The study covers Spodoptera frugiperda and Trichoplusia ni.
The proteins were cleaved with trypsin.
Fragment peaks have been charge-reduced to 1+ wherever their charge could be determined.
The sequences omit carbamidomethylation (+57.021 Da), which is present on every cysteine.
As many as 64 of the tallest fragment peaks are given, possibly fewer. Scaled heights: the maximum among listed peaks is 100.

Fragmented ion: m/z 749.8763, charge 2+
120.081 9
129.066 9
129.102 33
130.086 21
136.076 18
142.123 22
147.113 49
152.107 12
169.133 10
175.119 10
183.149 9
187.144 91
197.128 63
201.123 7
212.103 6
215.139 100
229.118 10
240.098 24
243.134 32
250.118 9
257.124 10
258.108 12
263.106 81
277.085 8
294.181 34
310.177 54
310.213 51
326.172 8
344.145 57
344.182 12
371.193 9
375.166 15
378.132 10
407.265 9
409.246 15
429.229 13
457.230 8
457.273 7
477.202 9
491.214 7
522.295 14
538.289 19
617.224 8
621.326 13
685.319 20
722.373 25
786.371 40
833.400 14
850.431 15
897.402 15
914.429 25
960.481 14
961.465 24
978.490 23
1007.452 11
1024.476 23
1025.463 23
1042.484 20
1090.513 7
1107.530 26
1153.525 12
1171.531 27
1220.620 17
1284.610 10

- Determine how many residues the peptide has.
  Residues: 12.

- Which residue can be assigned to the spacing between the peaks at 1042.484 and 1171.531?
  Measured gap 129.047 versus residue mass 129.043: a match to glutamate (E).

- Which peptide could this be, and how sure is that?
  {"LTLEQQTM(ox)EVYK": 0.99}

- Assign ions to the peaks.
  215.139 (b2); 187.144 (a2); 197.128 (b2-H2O); 310.177 (y2); 310.213 (b3-H2O); 147.113 (y1); 786.371 (y6); 129.102 (y1-H2O); 243.134 (internal LE); 1171.531 (y9); 1107.530 (y9-CH4SO); 914.429 (y7); 722.373 (y6-CH4SO); 961.465 (b8); 240.098 (internal EQ-H2O); 1025.463 (y8-NH3); 1024.476 (y8-H2O); 978.490 (y8-CH4SO); 130.086 (y1-NH3); 1042.484 (y8); 685.319 (y5); 538.289 (y4); 136.076 (immonium Y); 1220.620 (y10-CH4SO); 409.246 (y3); 850.431 (y7-CH4SO); 897.402 (y7-NH3); 621.326 (y5-CH4SO); 344.182 (internal TLE); 1153.525 (y9-H2O); 258.108 (internal EQ); 229.118 (internal EV); 378.132 (internal TM(ox)E); 1284.610 (y10); 257.124 (internal QQ); 371.193 (internal LEQ); 477.202 (internal TM(ox)EV); 326.172 (internal TLE-H2O); 277.085 (internal M(ox)E); 201.123 (internal EV-CO); 1090.513 (b9)

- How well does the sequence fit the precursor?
  Since the calculated m/z is 749.8765, the error works out to -0.3 ppm.

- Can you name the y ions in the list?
  y1, y2, y3, y4, y5, y6, y7, y8, y9 and y10.

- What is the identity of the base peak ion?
  The peak at m/z 215.139 belongs to b2, i.e. the first 2 residues (LT), charge 1+.

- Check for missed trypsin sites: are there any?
  None present.